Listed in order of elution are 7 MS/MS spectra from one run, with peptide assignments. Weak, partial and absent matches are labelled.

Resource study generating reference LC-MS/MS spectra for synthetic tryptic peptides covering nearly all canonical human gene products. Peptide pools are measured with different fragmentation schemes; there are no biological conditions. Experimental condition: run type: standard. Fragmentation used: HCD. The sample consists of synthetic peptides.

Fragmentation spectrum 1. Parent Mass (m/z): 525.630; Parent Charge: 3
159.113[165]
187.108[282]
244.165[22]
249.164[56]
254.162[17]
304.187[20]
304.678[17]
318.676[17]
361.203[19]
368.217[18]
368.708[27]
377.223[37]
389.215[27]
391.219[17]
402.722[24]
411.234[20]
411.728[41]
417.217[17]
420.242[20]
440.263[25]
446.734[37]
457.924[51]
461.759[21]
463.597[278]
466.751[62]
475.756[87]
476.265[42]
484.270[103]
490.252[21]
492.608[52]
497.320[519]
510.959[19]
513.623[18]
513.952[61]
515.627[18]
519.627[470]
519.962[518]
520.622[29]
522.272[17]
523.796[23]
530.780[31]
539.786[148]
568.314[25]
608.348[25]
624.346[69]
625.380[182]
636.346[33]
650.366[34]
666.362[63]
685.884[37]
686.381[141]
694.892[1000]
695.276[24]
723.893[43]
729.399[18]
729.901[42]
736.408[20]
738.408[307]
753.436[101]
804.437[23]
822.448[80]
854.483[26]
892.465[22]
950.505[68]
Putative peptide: VSPRPSPTQQPRPK [99%]
Marked peaks:
ion	m/z
y_2	244.165
y_4	497.320
y_4(2+)	249.164
y_5	625.380
y_6	753.436
y_6(2+)	377.223
y_7	854.483
y_10(2+)	568.314
y_12(2+)	694.892
y_12(3+)	463.597
y_13(2+)	738.408
y_13(3+)	492.608
b_2	187.108
b_4	440.263
b_6	624.346
b_7(2+)	361.203
b_8	822.448
b_8(2+)	411.728
b_9	950.505
b_9(2+)	475.756
b_10(2+)	539.786
b_12(2+)	666.362
y_5-17	608.348
y_5-17(2+)	304.678
y_6-17	736.408
y_6-17(2+)	368.708
y_12-18(2+)	685.884
y_12-17(2+)	686.381
y_13-18(2+)	729.399
y_13-17(2+)	729.901
b_8-18	804.437
b_8-18(2+)	402.722
b_9-18(2+)	466.751
b_10-18(2+)	530.780
a_2	159.113
parent-18(3+)	519.627
int PR	254.162
int PRPSPT	636.346
parent-18(3+) isotope	519.962

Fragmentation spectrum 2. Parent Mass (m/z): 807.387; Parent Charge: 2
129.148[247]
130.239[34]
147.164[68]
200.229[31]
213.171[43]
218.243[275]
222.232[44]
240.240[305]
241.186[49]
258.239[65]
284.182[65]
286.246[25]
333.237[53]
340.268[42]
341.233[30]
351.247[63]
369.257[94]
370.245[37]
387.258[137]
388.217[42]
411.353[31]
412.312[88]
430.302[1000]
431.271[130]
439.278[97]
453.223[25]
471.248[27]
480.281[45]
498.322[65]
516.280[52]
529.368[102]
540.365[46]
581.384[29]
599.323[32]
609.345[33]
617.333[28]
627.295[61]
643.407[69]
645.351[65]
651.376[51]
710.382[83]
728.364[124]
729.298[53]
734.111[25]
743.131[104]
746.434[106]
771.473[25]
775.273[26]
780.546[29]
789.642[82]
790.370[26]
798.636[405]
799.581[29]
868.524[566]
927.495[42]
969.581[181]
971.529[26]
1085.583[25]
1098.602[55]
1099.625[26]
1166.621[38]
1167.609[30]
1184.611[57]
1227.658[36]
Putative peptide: EKEEETPQNVPDAK [60%]; alternatively something unlisted [40%]
Marked peaks:
ion	m/z
b_6-17	729.298

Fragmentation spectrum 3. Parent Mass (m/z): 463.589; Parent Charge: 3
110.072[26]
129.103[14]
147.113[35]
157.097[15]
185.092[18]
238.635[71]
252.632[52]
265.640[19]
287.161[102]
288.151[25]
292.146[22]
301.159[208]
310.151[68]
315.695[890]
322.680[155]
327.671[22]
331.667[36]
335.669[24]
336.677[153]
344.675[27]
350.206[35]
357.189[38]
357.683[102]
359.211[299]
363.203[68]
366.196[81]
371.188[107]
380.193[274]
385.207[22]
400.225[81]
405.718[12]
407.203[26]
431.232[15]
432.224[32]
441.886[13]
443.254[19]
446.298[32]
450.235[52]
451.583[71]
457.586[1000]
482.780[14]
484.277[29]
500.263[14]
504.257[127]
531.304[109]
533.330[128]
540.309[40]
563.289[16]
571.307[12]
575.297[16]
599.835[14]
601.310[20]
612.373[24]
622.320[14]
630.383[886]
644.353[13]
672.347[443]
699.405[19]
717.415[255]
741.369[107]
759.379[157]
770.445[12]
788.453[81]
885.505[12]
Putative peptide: ATHPPPASPSSLVK [99%]
Marked peaks:
ion	m/z
y_1	147.113
y_4	446.298
y_5	533.330
y_6	630.383
y_6(2+)	315.695
y_7	717.415
y_7(2+)	359.211
y_8	788.453
y_9	885.505
y_9(2+)	443.254
y_11(2+)	540.309
b_3	310.151
b_4	407.203
b_5	504.257
b_5(2+)	252.632
b_6	601.310
b_6(2+)	301.159
b_7	672.347
b_7(2+)	336.677
b_8	759.379
b_8(2+)	380.193
y_1-18	129.103
y_6-18	612.373
y_7-18	699.405
y_7-18(2+)	350.206
y_8-18	770.445
y_10-18(2+)	482.780
y_11-18(2+)	531.304
y_12-18(2+)	599.835
b_7-18(2+)	327.671
b_8-18	741.369
b_8-18(2+)	371.188
b_12-18(2+)	563.289
a_7	644.353
parent-18(3+)	457.586
int SP-28	157.097
int SP	185.092
int PPPA	363.203
int PSSL	385.207
int PPPAS	450.235
int PSSLV	484.277
Imm-H	110.072

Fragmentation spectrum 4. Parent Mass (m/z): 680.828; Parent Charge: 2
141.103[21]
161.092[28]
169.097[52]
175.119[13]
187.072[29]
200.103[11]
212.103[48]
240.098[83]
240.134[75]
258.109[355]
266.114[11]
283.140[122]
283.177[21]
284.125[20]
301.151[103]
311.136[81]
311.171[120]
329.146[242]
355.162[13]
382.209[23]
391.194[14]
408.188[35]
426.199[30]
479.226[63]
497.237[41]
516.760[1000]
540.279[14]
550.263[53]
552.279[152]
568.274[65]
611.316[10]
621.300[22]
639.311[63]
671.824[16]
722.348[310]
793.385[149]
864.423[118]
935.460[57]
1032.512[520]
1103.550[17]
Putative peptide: EGAAPAAAPSFSER [99%]
Marked peaks:
ion	m/z
y_1	175.119
y_3	391.194
y_6	722.348
y_7	793.385
y_8	864.423
y_9	935.460
y_10	1032.512
y_10(2+)	516.760
y_11	1103.550
y_11(2+)	552.279
b_2	187.072
b_3	258.109
b_4	329.146
b_5	426.199
b_6	497.237
b_7	568.274
b_8	639.311
b_3-18	240.098
b_4-18	311.136
b_5-18	408.188
b_6-18	479.226
b_7-18	550.263
b_8-18	621.300
a_4	301.151
a_7	540.279
a_8	611.316
parent-18(2+)	671.824
int AP-28	141.103
int AP	169.097
int GAA	200.103
int AAP	240.134
int AAPA	311.171

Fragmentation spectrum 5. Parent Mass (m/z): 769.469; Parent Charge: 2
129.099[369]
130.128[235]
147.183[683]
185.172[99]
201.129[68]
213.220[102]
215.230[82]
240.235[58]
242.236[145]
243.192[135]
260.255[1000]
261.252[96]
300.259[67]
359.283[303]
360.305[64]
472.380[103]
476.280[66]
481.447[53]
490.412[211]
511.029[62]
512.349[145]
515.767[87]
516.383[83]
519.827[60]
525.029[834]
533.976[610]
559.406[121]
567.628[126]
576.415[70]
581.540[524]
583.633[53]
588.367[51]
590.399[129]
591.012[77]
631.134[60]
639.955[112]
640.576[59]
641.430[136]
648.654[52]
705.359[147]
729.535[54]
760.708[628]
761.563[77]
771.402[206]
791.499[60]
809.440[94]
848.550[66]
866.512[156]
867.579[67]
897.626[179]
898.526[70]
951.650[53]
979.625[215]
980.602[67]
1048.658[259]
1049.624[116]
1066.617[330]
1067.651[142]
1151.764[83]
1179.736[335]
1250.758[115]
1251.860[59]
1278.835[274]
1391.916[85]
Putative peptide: ELLREPAGLSLVLK [60%]; alternatively something unlisted [40%]
Marked peaks:
ion	m/z
b_7	809.440

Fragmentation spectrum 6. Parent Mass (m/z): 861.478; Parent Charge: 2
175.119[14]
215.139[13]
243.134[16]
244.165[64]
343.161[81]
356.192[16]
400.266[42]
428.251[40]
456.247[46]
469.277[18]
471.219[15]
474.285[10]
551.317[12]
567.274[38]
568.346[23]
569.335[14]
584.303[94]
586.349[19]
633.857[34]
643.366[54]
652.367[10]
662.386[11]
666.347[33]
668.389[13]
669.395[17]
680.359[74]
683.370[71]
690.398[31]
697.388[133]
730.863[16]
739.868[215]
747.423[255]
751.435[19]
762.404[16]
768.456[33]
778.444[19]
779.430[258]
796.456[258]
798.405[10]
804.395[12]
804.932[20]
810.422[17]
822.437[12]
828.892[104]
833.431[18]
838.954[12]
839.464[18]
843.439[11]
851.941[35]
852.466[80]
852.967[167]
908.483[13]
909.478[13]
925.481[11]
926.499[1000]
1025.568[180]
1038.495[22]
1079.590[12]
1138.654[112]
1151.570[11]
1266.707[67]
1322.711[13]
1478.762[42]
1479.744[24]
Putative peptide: LDNLQLVPWGWRPK [99%]
Marked peaks:
ion	m/z
y_2	244.165
y_3	400.266
y_4	586.349
y_5	643.366
y_7	926.499
y_8	1025.568
y_9	1138.654
y_10	1266.707
y_10(2+)	633.857
y_11(2+)	690.398
y_12(2+)	747.423
y_13(2+)	804.932
b_3	343.161
b_4	456.247
b_5	584.303
b_6	697.388
b_7	796.456
b_9	1079.590
y_7-17	909.478
b_5-17	567.274
b_6-17	680.359
b_7-18	778.444
b_7-17	779.430
a_4	428.251
a_6	669.395
a_7	768.456
parent-18(2+)	852.466
parent-17(2+)	852.967
int NLQ	356.192
int NLQL	469.277
int DNLQ	471.219

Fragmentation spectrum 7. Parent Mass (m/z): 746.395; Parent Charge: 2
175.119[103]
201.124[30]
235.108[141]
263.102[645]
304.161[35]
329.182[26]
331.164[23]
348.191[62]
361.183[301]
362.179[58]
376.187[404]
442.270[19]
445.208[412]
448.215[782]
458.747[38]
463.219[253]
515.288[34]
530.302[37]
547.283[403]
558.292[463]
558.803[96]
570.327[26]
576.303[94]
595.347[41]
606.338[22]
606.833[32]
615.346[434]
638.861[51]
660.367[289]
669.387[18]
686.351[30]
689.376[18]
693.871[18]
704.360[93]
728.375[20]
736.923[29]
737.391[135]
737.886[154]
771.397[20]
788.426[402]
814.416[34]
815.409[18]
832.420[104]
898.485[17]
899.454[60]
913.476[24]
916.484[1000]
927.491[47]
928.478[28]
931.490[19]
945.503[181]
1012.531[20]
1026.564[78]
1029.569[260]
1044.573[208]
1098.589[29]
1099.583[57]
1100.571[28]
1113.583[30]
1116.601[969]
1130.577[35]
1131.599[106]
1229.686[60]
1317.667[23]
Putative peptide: DFISIQQLVSGER [99%]
Marked peaks:
ion	m/z
y_1	175.119
y_2	304.161
y_3	361.183
y_4	448.215
y_5	547.283
y_6	660.367
y_7	788.426
y_8	916.484
y_8(2+)	458.747
y_9	1029.569
y_9(2+)	515.288
y_10	1116.601
y_10(2+)	558.803
y_11	1229.686
y_11(2+)	615.346
b_2	263.102
b_3	376.187
b_4	463.219
b_5	576.303
b_6	704.360
b_7	832.420
b_8	945.503
b_9	1044.573
b_10	1131.599
b_12	1317.667
y_7-17	771.397
y_8-17	899.454
y_10-18	1098.589
y_10-17	1099.583
y_11-18(2+)	606.338
y_11-17(2+)	606.833
b_4-18	445.208
b_5-18	558.292
b_6-18	686.351
b_7-18	814.416
b_8-18	927.491
b_8-17	928.478
b_9-18	1026.564
a_2	235.108
a_3	348.191
parent-18(2+)	737.391
parent-17(2+)	737.886
int IS	201.124
int SIQ	329.182